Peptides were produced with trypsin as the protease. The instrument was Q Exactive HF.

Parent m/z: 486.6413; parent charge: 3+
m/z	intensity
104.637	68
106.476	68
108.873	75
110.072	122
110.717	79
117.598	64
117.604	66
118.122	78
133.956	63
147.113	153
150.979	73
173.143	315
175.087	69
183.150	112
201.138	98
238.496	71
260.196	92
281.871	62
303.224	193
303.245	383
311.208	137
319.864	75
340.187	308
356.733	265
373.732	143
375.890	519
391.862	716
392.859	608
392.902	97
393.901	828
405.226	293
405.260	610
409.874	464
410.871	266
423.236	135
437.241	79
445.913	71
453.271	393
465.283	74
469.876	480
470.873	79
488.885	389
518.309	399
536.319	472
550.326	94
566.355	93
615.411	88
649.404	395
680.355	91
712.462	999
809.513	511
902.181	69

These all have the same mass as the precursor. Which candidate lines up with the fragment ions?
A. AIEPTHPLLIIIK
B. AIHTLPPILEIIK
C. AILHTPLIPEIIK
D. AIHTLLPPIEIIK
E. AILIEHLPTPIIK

Answer: D (AIHTLLPPIEIIK).

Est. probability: 99%
Peak labels:
m/z 712.462: y6
m/z 405.260: y7++
m/z 809.513: y7
m/z 536.319: b5
m/z 518.309: b5-H2O
m/z 649.404: b6
m/z 453.271: internal PIEI
m/z 340.187: internal PIE
m/z 405.226: b4-H2O
m/z 356.733: y6++
m/z 147.113: y1
m/z 373.732: b7++
m/z 423.236: b4
m/z 110.072: H immonium
m/z 550.326: internal PPIEI
m/z 566.355: internal PIEII
m/z 260.196: y2
m/z 615.411: y5
m/z 437.241: internal PPIE
m/z 465.283: internal IHTL